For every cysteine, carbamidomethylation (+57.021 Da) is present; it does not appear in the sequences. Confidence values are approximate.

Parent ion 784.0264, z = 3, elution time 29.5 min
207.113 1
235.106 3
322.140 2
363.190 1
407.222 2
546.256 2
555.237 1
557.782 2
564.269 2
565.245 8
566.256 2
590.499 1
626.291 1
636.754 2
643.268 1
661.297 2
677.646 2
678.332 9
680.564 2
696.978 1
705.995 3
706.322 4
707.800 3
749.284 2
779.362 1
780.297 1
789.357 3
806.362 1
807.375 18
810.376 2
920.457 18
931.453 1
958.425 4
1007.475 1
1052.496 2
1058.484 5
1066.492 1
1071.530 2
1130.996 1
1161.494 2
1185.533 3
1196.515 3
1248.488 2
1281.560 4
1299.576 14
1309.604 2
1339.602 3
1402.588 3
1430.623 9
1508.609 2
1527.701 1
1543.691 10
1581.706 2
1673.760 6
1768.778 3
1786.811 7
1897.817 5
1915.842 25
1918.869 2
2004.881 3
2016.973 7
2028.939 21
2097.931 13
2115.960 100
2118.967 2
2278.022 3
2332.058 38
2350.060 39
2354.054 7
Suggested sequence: AYSLENQHQNNMIELSDESK, 0.99
Modifications: none; Monoisotopic mass: 2349.0543 Da; Error: +1.3 ppm; Share of listed intensity explained: 73%; Bond coverage: 12 of 19; Order taken from the database: A1-Y2, N6-Q7, H8-N10, S16-D17, E18-K20
Marked peaks:
a2	207.11
b2	235.11
b3	322.14
y3	363.19
b5-H2O	546.26
b5	564.27
y5	565.25
y6-NH3	661.30
y6	678.33
y18+++	706.00
b7-NH3	789.36
b7	806.36
y7	807.38
y8	920.46
y16++	958.43
y18++	1058.48
y19-H2O++	1131.00
b10	1185.53
b11-H2O	1281.56
b11	1299.58
b12	1430.62
y13-NH3	1527.70
b13	1543.69
b15-NH3	1768.78
y15	1786.81
y16-H2O	1897.82
y16	1915.84
y17	2028.94
y18-H2O	2097.93
y18	2115.96
prec	2350.06

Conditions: Species sampled: Flavobacterium johnsoniae. Proteins were proteolysed with trypsin. Which instrument? timsTOF Pro.